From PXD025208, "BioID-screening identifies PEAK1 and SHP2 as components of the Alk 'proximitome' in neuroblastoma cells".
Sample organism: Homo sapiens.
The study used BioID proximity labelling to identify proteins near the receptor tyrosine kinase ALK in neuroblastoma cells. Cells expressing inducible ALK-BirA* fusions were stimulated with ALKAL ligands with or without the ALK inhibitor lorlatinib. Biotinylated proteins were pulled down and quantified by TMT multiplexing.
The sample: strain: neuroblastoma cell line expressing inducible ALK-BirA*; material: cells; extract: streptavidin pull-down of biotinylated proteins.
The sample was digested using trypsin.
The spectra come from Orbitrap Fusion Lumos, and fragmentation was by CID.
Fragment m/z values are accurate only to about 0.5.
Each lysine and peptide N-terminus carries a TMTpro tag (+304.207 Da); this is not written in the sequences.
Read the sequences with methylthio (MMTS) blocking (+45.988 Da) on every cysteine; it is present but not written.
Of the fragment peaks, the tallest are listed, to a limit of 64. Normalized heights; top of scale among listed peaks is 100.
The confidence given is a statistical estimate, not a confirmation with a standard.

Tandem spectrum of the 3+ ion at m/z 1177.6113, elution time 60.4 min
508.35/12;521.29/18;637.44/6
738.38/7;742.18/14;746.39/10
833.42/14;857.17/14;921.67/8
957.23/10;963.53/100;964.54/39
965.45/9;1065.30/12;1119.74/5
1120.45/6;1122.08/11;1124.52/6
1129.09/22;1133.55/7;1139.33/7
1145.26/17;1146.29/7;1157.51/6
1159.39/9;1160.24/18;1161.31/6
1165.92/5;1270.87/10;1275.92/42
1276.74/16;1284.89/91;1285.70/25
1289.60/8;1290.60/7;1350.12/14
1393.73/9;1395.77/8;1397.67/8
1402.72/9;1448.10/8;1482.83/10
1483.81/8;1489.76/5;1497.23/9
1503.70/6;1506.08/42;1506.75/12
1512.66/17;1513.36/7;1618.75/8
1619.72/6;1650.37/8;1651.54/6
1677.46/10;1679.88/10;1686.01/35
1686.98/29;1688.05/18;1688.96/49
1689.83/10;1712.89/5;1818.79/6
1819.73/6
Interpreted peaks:
508.35	y2
521.29	b2
637.44	y3
738.38	y4
742.18	y8++ or y15-H2O+++
746.39	b4
833.42	b5
857.17	y10++
921.67	y11++
957.23	y12++
963.53	y6
964.54	y6 isotope
1065.30	y14++
1122.08	y15++
1275.92	b18-H2O++
1284.89	b18++
1289.60	b9
1290.60	b9 isotope
1350.12	y19++
1395.77	y7
1397.67	b20++
1402.72	b10
1448.10	b21++ or y21-H2O++
1482.83	y8
1483.81	y8 isotope
1489.76	b11
1497.23	y22-NH3++ or y22-H2O++
1506.08	y22++
1512.66	b22++
1618.75	b12
1619.72	b12 isotope
1712.89	y10
1818.79	b14
1819.73	b14 isotope
Proposed peptide: SEPQSPTEELSEAETESKPQTEGK
Confidence: 0.99
Also possible: none found
Molecular formula: C131[13C]21H247N31[15N]6O57
Mass error: +0.8 ppm
Cleavages seen: 15 of 23
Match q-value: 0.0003
From protein: Sorting nexin-19 (SNX19, Q92543)
Position in protein: 695-718
Organism: Homo sapiens